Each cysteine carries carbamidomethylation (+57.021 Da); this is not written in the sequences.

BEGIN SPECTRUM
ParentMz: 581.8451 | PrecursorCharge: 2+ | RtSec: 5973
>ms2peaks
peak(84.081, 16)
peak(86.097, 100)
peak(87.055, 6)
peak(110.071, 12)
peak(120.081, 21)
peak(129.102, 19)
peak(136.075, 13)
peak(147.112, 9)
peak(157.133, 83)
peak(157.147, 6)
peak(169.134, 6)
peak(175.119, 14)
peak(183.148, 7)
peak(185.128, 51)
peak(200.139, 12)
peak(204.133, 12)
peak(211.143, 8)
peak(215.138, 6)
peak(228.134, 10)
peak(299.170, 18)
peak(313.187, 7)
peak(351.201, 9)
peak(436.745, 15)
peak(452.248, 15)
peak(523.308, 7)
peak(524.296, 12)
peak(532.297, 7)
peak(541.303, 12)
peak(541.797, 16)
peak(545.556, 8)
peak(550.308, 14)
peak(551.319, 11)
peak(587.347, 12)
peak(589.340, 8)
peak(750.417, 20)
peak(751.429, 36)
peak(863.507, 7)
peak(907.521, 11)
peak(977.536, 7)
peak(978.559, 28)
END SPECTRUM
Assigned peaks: 147.112 is y1; 204.133 is y2; 351.201 is y3; 452.248 is y4; 551.319 is y5; 751.429 is y7; 907.521 is y9; 978.559 is y10; 185.128 is b2; 313.187 is b4; 129.102 is y1-H2O; 157.133 is a2; 228.134 is int. AGV; 84.081 is imm(K-NH3); 86.097 is imm(L/I); 120.081 is imm(F)
Suggested sequence: ALAGVSLVTFGK
How sure: 0.99
PTMs: none
Formula: C54H91N13O15
Calculated mass: 1161.6758 Da
Error: -0.1 ppm
Share of listed intensity explained: 63%
Bond coverage: 9 of 11
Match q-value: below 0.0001
Protein match: Late competence protein ComER (BATR1942_11120, A0ABN3ZBG6)
Species: Bacillus atrophaeus
Observed mass: 1161.676 Da
Stretches of unproven order: A1-L2, S6-L7

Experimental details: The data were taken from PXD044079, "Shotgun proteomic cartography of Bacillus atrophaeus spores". Derived from Bacillus atrophaeus ATCC 9372. The sample: strain: ATCC 9372; material: spores; extract: SDS-PAGE single band, trypsin digest. Enzymatic digestion was performed using trypsin. Spectrometer: Q Exactive HF.